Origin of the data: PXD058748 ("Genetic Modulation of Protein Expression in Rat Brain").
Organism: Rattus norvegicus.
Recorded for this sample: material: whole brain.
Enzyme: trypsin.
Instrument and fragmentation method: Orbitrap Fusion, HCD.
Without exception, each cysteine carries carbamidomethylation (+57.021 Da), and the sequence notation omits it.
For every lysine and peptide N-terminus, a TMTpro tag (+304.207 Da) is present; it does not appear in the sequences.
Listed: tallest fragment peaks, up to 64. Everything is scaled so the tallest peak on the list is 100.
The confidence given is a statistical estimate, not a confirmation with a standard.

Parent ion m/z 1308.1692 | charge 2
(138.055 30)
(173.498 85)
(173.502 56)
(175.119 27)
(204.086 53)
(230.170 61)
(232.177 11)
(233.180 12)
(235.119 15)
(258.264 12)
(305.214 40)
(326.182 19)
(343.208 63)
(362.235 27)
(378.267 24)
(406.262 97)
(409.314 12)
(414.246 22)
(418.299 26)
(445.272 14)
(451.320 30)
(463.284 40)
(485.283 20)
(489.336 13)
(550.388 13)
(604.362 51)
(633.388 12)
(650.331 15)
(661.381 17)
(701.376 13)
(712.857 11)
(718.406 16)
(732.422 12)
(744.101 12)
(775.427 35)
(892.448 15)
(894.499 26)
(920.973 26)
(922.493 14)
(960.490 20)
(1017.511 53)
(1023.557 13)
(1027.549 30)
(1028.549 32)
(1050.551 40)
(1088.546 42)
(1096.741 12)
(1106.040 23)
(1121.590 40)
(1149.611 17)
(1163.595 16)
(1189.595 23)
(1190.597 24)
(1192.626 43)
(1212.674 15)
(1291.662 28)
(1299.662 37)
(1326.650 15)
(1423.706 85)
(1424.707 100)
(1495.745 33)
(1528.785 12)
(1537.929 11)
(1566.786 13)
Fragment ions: 175.119 is y1 +R; 343.208 is y3 +PA; 414.246 is y4 +A; 485.283 is y5 +A; 960.490 is y9; 1017.511 is y10 +G; 1088.546 is y11 +A; 1189.595 is y12 +T; 1326.650 is y13 +H; 1423.706 is y14 +P; 406.262 is b1 +T; 463.284 is b2 +G; 661.381 is b4 +PT; 718.406 is b5 +G; 775.427 is b6 +G; 922.493 is b7 +F; 1050.551 is b8 +Q; 1121.590 is b9 +A; 1192.626 is b10 +A; 326.182 is y3-NH3; 445.272 is b2-H2O; 378.267 is a1; 633.388 is a4; 894.499 is a7; 1299.662 is p-NH3++; 235.119 is int. PH; 305.214 is whole tag; 1190.597 is y12 M+1; 1424.707 is y14 M+1
Putative peptide: TGPTGGFQAAPHTAGPYSQAAPAR
ID confidence: very strong, 99%
Formula: C109[13C]7H176N32[15N]2O35
Monoisotopic mass: 2614.3213 Da
Error: +1.0 ppm
Cleavages seen: 18 of 23
Protein match: Rabphilin-3A (Rph3a, P47709)
Organism: Rattus norvegicus